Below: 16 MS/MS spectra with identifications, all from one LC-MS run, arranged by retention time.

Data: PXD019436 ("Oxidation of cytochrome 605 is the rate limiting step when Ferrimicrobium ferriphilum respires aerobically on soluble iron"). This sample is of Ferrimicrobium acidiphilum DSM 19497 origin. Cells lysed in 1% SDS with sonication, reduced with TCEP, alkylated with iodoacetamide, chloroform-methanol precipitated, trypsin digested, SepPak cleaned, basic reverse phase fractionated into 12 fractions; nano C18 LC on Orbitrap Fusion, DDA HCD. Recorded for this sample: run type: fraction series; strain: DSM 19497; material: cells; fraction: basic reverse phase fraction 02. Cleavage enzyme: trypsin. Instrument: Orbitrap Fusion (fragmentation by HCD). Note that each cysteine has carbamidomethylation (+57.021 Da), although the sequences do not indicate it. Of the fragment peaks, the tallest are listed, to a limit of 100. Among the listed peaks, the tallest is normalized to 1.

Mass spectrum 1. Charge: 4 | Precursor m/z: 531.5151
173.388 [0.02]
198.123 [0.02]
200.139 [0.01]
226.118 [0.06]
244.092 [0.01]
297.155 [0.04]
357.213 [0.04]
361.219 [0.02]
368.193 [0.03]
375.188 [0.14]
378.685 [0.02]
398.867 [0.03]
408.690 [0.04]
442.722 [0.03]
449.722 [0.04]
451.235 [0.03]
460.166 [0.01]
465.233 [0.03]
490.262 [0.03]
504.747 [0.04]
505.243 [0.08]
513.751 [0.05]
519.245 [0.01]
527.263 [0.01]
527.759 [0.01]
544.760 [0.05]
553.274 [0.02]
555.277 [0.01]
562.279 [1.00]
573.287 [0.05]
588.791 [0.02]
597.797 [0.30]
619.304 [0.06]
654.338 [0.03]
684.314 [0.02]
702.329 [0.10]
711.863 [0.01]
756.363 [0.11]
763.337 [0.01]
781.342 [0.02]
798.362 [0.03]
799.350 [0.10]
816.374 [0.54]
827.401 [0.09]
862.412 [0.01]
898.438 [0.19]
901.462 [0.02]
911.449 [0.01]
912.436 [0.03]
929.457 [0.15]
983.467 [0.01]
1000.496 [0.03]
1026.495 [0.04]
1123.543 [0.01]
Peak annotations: 361.219 [y3], 490.262 [y4], 619.304 [y5], 756.363 [y6], 378.685 [y6++], 827.401 [y7], 898.438 [y8], 449.722 [y8++], 1026.495 [y9], 513.751 [y9++], 1123.543 [y10], 562.279 [y10++], 375.188 [y10+++], 597.797 [y11++], 398.867 [y11+++], 654.338 [y12++], 357.213 [b3], 573.287 [b5], 702.329 [b6], 816.374 [b7], 408.690 [b7++], 929.457 [b8], 465.233 [b8++], 1000.496 [b9], 504.747 [y9-H2O++], 505.243 [y9-NH3++], 553.274 [y10-H2O++], 588.791 [y11-H2O++], 555.277 [b5-H2O], 684.314 [b6-H2O], 798.362 [b7-H2O], 799.350 [b7-NH3], 911.449 [b8-H2O], 912.436 [b8-NH3], 983.467 [b9-NH3], 901.462 [a8], 527.263 [precursor-NH3++++], 198.123 [int(PQ-CO)], 226.118 [int(PQ)], 244.092 [int(EN)], 297.155 [int(APQ)], 368.193 [int(APQA)], 460.166 [int(SEEN)]
Proposed peptide: KVESEENIAPQAAHEEVSR (confidence 0.99)

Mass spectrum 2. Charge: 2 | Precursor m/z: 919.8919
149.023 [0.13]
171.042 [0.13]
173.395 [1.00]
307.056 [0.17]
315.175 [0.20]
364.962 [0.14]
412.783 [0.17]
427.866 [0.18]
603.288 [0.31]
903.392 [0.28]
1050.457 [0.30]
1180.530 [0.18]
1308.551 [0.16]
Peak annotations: 603.288 [y5], 903.392 [y8], 1050.457 [y9], 1308.551 [y11]
Proposed peptide: ISDSQEEFANDPDPM[+15.9949]K (confidence 0.90)

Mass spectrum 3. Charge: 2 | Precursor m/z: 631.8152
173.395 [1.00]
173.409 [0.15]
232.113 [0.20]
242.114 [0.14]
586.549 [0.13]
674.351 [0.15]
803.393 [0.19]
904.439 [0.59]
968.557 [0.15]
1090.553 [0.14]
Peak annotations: 674.351 [y6], 803.393 [y7], 904.439 [y8], 1090.553 [y10], 242.114 [b3-H2O]
Proposed peptide: ATSVTEAELDAR (confidence 0.90)

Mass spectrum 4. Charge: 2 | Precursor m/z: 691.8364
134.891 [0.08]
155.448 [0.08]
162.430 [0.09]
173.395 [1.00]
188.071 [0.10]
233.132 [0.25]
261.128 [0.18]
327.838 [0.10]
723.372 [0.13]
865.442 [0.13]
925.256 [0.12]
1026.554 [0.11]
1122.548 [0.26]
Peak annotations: 723.372 [y7], 865.442 [y9], 1122.548 [y11], 261.128 [b2], 233.132 [a2]
Proposed peptide: M[+15.9949]IEQAAAM[+15.9949]IASSK (confidence 0.90)

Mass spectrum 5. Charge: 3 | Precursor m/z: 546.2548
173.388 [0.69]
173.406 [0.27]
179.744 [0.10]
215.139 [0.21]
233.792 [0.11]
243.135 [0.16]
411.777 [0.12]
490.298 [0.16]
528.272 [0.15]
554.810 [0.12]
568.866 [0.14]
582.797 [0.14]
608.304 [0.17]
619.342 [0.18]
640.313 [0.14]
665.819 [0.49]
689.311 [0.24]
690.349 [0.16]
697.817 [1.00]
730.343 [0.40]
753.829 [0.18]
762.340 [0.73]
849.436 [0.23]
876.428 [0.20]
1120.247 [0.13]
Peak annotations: 582.797 [y9++], 640.313 [y10++], 697.817 [y11++], 762.340 [y12++], 243.135 [b2], 608.304 [y10-CH4SO++], 665.819 [y11-CH4SO++], 689.311 [y11-NH3++], 730.343 [y12-CH4SO++], 753.829 [y12-NH3++], 215.139 [a2]
Proposed peptide: IEDDDLEDLRTM[+15.9949]R (confidence 0.90)

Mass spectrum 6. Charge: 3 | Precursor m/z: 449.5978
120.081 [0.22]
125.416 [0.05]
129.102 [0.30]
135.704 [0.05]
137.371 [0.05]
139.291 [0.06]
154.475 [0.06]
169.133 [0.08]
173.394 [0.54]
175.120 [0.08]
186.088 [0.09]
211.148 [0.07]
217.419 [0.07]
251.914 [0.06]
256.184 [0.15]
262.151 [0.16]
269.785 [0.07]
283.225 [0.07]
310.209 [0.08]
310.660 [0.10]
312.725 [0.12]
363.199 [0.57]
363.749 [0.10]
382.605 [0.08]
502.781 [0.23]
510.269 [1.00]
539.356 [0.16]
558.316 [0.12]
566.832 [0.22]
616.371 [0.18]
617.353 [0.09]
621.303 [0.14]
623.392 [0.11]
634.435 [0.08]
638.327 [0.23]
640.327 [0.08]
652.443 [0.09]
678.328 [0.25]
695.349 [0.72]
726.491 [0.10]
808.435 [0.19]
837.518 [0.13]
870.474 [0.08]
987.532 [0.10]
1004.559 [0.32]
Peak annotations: 175.120 [y1], 262.151 [y2], 363.199 [y3], 510.269 [y4], 638.327 [y5], 695.349 [y6], 808.435 [y7], 1004.559 [y9], 502.781 [y9++], 566.832 [y10++], 617.353 [y11++], 539.356 [b5], 652.443 [b6], 837.518 [b8], 621.303 [y5-NH3], 310.660 [y5-H2O++], 678.328 [y6-NH3], 987.532 [y9-NH3], 558.316 [y10-NH3++], 634.435 [b6-H2O], 186.088 [int(GQ)], 120.081 [F immonium]
Proposed peptide: LTKPVLGQFTSR (confidence 0.99)

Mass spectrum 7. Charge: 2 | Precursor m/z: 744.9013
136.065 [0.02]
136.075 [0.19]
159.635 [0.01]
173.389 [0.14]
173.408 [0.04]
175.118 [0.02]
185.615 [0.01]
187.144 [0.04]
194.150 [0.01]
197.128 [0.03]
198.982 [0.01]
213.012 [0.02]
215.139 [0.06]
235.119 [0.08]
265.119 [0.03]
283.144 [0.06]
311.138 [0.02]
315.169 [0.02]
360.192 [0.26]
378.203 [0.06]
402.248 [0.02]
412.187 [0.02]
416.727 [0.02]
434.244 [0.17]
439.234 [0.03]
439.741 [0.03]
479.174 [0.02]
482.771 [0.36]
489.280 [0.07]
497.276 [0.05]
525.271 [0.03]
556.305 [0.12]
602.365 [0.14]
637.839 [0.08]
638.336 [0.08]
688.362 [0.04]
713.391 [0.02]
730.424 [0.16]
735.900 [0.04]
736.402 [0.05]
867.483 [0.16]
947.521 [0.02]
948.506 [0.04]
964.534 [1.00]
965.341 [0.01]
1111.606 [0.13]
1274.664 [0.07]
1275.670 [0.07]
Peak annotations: 175.118 [y1], 402.248 [y4], 489.280 [y5], 602.365 [y6], 730.424 [y7], 867.483 [y8], 434.244 [y8++], 964.534 [y9], 482.771 [y9++], 1111.606 [y10], 556.305 [y10++], 1274.664 [y11], 637.839 [y11++], 688.362 [y12++], 215.139 [b2], 378.203 [b3], 525.271 [b4], 713.391 [y7-NH3], 197.128 [b2-H2O], 360.192 [b3-H2O], 187.144 [a2], 497.276 [a4], 735.900 [precursor-H2O++], 235.119 [int(PH)], 265.119 [int(TY)], 283.144 [int(YF-CO)], 311.138 [int(YF)], 315.169 [int(LSGG)], 412.187 [int(TYF)], 136.075 [Y immonium], 638.336 [y11++ isotope], 736.402 [precursor-H2O++ isotope], 1275.670 [y11 isotope]
Proposed peptide: LTYFPHQLSGGLR (confidence 0.99)

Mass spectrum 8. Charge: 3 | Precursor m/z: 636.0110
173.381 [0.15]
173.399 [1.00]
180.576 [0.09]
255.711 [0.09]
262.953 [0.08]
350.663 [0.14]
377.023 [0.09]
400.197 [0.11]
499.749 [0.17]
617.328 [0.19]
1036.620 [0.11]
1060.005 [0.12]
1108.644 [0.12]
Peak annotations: 1036.620 [y9], 350.663 [b6++], 400.197 [b7++], 499.749 [b9++]
Proposed peptide: RYGADHVAQIVTFSTIK (confidence 0.90)

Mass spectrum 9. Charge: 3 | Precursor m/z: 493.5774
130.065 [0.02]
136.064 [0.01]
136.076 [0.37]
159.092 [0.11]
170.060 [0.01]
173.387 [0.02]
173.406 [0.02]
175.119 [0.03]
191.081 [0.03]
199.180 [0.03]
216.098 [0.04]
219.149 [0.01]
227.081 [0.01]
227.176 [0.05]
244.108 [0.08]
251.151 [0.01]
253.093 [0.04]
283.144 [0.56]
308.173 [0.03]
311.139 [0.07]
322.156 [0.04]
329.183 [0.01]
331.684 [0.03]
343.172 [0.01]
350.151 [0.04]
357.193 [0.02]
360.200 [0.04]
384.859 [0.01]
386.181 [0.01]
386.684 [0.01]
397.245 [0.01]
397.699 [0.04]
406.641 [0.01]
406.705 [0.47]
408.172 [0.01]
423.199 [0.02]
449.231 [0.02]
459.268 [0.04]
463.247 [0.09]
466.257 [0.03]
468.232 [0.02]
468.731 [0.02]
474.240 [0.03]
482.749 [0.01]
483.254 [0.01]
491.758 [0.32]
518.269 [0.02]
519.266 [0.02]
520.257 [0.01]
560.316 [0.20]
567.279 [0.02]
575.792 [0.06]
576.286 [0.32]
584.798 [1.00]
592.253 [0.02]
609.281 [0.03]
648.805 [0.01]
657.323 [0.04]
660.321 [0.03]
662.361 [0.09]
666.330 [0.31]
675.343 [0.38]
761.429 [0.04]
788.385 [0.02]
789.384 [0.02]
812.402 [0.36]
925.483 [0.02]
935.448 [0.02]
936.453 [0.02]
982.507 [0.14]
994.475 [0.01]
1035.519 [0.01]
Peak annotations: 175.119 [y1], 360.200 [y3], 459.268 [y4], 560.316 [y5], 675.343 [y6], 812.402 [y7], 406.705 [y7++], 925.483 [y8], 463.247 [y8++], 982.507 [y9], 491.758 [y9++], 584.798 [y10++], 666.330 [y11++], 311.139 [b2], 343.172 [y3-NH3], 397.699 [y7-H2O++], 482.749 [y9-H2O++], 575.792 [y10-H2O++], 576.286 [y10-NH3++], 283.144 [a2], 244.108 [int(WG)], 251.151 [int(IH)], 253.093 [int(HD)], 308.173 [int(GIH)], 322.156 [int(YW-CO)], 350.151 [int(YW)], 357.193 [int(WGI)], 423.199 [int(GIHD)], 520.257 [int(YWGI)], 136.076 [Y immonium], 159.092 [W immonium], 483.254 [y9-H2O++ isotope]
Proposed peptide: FYWGIHDTVNAR (confidence 0.99)

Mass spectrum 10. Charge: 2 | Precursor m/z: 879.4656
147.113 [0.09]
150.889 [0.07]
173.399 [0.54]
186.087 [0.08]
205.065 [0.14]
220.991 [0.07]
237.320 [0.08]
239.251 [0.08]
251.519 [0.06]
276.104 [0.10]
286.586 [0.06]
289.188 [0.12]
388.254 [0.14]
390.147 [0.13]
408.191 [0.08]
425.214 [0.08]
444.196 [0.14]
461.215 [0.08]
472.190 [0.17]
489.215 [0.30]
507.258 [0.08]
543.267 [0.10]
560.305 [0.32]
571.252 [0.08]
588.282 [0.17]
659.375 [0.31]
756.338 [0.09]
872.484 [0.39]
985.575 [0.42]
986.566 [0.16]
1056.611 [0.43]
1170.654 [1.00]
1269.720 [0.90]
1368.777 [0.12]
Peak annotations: 147.113 [y1], 289.188 [y3], 388.254 [y4], 560.305 [y6], 659.375 [y7], 872.484 [y9], 985.575 [y10], 1056.611 [y11], 1170.654 [y12], 1269.720 [y13], 1368.777 [y14], 205.065 [b2], 276.104 [b3], 390.147 [b4], 489.215 [b5], 588.282 [b6], 425.214 [b5-CH4SO], 472.190 [b5-NH3], 571.252 [b6-NH3], 756.338 [b8-NH3], 186.087 [int(AN)]
Proposed peptide: GM[+15.9949]ANVVNALNVVGDVAAK (confidence 0.99)

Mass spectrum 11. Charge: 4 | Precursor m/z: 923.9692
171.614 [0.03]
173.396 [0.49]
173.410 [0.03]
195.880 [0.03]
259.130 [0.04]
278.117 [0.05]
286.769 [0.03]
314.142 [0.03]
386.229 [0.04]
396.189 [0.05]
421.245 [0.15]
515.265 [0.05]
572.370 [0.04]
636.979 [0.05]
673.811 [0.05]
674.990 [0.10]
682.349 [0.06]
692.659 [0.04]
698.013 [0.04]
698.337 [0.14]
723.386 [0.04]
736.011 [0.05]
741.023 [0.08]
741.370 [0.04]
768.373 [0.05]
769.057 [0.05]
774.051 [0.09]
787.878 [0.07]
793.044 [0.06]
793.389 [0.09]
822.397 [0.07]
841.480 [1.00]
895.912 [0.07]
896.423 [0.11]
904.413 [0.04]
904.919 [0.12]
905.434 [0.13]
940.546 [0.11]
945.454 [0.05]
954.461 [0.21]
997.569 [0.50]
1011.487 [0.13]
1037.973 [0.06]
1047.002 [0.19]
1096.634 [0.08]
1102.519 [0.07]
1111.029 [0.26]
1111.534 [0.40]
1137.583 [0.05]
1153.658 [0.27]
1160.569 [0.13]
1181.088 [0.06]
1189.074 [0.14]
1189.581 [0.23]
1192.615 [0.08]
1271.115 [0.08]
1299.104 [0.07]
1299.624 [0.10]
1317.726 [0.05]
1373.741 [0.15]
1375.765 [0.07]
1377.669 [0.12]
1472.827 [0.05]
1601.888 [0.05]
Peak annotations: 572.370 [y6], 841.480 [y9], 421.245 [y9++], 940.546 [y10], 997.569 [y11], 1096.634 [y12], 1153.658 [y13], 1373.741 [y15], 1472.827 [y16], 787.878 [b14++], 904.919 [b16++], 954.461 [b17++], 1011.487 [b18++], 1047.002 [b19++], 698.337 [b19+++], 1111.029 [b20++], 741.023 [b20+++], 1160.569 [b21++], 774.051 [b21+++], 1189.074 [b22++], 793.044 [b22+++], 1299.104 [b24++], 1111.534 [b10-CH4SO], 822.397 [b15-H2O++], 895.912 [b16-H2O++], 896.423 [b16-NH3++], 945.454 [b17-H2O++], 1102.519 [b20-NH3++], 1189.581 [b22++ isotope]
Proposed peptide: EVYPM[+15.9949]AHPHPVNSVSFVNAQVGYGVGVPGDAGALLK (confidence 0.90)

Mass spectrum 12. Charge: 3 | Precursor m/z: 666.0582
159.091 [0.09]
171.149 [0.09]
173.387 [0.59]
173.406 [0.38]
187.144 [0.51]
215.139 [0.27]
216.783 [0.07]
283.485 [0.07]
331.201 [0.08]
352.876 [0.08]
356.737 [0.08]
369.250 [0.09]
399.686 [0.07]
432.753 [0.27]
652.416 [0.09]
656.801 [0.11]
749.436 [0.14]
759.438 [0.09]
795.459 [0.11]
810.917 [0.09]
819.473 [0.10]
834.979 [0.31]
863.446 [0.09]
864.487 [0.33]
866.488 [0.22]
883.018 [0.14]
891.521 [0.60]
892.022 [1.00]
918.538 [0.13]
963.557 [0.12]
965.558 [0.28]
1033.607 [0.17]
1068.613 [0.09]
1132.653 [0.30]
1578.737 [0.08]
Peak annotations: 652.416 [y6], 864.487 [y8], 432.753 [y8++], 963.557 [y9], 834.979 [y16++], 891.521 [y17++], 215.139 [b2], 1033.607 [b10], 749.436 [y7-H2O], 187.144 [a2], 369.250 [int(VVVA)], 892.022 [y17++ isotope]
Proposed peptide: TILALVDHGIVPDVVVAHK (confidence 0.90)

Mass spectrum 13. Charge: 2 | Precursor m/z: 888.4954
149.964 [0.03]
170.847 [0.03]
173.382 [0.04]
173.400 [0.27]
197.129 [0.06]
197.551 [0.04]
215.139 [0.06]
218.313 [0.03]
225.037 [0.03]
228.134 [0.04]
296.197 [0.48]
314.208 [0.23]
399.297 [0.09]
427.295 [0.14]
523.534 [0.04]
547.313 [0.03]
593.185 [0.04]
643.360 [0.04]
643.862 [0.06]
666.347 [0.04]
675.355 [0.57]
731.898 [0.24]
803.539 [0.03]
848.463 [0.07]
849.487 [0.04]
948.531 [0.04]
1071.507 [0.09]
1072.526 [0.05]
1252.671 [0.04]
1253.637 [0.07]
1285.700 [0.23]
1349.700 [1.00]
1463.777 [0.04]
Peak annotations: 547.313 [y5], 1349.700 [y13], 675.355 [y13++], 731.898 [y14++], 215.139 [b2], 314.208 [b3], 427.295 [b4], 1285.700 [y13-CH4SO], 643.360 [y13-CH4SO++], 666.347 [y13-H2O++], 197.129 [b2-H2O], 296.197 [b3-H2O], 399.297 [a4], 643.862 [y13-CH4SO++ isotope]
Proposed peptide: LTVLPGM[+15.9949]TVSTIASELK (confidence 0.90)

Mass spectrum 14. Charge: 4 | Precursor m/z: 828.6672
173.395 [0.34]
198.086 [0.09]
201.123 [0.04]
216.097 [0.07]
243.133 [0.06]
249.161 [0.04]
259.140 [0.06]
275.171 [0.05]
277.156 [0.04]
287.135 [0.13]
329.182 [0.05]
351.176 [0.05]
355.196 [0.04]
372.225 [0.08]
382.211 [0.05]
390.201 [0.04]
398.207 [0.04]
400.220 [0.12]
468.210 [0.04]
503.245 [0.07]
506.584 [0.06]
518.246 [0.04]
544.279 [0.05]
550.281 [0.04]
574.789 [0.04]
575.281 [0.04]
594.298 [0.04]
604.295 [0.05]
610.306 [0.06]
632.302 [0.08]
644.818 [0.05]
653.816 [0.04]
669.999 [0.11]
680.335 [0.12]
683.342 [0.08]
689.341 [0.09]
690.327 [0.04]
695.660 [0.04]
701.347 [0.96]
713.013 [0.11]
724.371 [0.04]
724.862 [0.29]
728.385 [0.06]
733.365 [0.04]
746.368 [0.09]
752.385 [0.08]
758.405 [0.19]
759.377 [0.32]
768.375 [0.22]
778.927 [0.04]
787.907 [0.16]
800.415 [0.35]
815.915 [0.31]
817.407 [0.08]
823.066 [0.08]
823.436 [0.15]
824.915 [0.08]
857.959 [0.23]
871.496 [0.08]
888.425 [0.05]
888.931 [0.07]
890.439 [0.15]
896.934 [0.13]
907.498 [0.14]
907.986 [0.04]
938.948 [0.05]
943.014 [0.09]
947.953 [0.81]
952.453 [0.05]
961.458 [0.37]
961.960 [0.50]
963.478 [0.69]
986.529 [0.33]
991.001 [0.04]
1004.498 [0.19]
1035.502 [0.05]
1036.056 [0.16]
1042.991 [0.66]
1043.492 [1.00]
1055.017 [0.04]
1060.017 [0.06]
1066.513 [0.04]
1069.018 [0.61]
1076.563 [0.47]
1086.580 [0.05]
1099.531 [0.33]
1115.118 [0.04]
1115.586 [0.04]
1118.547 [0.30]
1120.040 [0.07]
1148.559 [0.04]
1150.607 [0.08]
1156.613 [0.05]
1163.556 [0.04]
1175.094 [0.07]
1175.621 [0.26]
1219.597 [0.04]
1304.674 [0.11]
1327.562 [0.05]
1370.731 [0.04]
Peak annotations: 503.245 [y5], 604.295 [y6], 701.347 [y7], 351.176 [y7++], 800.415 [y8], 963.478 [y9], 1076.563 [y10], 1175.621 [y11], 1304.674 [y12], 724.371 [b7], 518.246 [b10++], 1148.559 [b11], 574.789 [b11++], 1219.597 [b12], 610.306 [b12++], 653.816 [b13++], 689.341 [b14++], 724.862 [b15++], 768.375 [b16++], 824.915 [b17++], 550.281 [b17+++], 890.439 [b18++], 947.953 [b19++], 632.302 [b19+++], 1004.498 [b20++], 669.999 [b20+++], 1069.018 [b21++], 713.013 [b21+++], 1118.547 [b22++], 1175.094 [b23++], 683.342 [y7-H2O], 644.818 [b13-H2O++], 680.335 [b14-H2O++], 759.377 [b16-H2O++], 815.915 [b17-H2O++], 938.948 [b19-H2O++], 1060.017 [b21-H2O++], 201.123 [int(LS)], 243.133 [int(LE)], 249.161 [int(IY-CO)], 277.156 [int(IY)], 355.196 [int(VPTG)], 468.210 [int(PTGPD)]
Proposed peptide: VLSSHEAHSSIASAASLMDLEVIYVPTGPDSK (confidence 0.99)

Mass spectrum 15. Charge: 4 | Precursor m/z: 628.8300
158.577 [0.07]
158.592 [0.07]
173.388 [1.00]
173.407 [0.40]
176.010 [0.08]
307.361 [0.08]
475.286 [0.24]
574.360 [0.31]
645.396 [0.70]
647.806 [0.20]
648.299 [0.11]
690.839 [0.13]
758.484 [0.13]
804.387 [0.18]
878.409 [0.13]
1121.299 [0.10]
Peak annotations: 475.286 [y5], 574.360 [y6], 645.396 [y7], 758.484 [y8], 647.806 [b11++], 804.387 [b14++]
Proposed peptide: LDVEFKEFGNDIAEFIAVGTAVK (confidence 0.90)

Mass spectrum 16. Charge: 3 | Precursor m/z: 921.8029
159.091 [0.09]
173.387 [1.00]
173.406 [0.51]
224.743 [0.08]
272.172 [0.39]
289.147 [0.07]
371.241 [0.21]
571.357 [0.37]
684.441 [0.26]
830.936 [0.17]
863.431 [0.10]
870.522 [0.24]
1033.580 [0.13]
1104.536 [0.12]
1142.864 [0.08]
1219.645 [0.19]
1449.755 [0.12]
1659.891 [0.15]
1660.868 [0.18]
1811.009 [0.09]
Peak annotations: 272.172 [y2], 371.241 [y3], 571.357 [y5], 684.441 [y6], 870.522 [y7], 1033.580 [y8], 1219.645 [y10], 1449.755 [y12], 1659.891 [y14], 1104.536 [b11], 159.091 [W immonium]
Proposed peptide: SSVTAGVMELEPLTEGEYWLSLVPR (confidence 0.90)